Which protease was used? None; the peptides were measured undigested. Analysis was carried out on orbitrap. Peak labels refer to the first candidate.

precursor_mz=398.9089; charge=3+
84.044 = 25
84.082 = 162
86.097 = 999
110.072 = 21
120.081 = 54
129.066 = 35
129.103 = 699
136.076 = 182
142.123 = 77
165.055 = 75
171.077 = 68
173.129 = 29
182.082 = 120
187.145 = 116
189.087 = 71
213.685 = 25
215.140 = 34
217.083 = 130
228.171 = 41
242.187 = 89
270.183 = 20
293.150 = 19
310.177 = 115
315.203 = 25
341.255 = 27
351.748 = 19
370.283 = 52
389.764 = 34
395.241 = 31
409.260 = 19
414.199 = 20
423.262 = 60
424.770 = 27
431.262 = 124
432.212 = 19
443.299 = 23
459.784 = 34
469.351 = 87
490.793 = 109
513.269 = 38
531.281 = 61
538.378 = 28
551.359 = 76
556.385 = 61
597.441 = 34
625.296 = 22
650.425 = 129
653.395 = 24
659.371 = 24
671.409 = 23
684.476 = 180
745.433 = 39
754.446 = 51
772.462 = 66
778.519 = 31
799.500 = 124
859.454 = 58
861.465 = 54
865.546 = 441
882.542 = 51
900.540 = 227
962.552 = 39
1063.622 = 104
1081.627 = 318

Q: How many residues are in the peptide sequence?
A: Residue count: 10.

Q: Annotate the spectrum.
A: 182.082 [y1 +Y], 310.177 [y2 +K], 423.262 [y3 +L], 551.359 [y4 +K], 650.425 [y5 +V], 778.519 [y6 +K], 389.764 [y6++], 865.546 [y7 +S], 490.793 [y8++ +D], 1081.627 [y9 +T], 215.140 [b2 +IT], 772.462 [b7], 293.150 [y2-NH3], 424.770 [y7-NH3++], 1063.622 [y9-H2O], 754.446 [b7-H2O], 187.145 [a2], 189.087 [int TD-CO], 217.083 [int TD], 228.171 [int KV], 242.187 [int KL], 315.203 [int SKV], 341.255 [int VKL], 370.283 [int KLK], 432.212 [int TDSK], 443.299 [int SKVK], 469.351 [int KVKL], 84.082 [imm(K-NH3)], 86.097 [imm(L/I)], 136.076 [imm(Y)]

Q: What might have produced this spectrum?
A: ITDSKVKLKY
Confidence: almost certain, 99%

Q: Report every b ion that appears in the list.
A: b2 and b7.

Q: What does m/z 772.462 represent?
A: m/z 772.462 corresponds to b7, i.e. the first 7 residues (ITDSKVK), charge 1+.

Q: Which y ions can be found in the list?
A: y1, y2, y3, y4, y5, y6, y7, y8 and y9.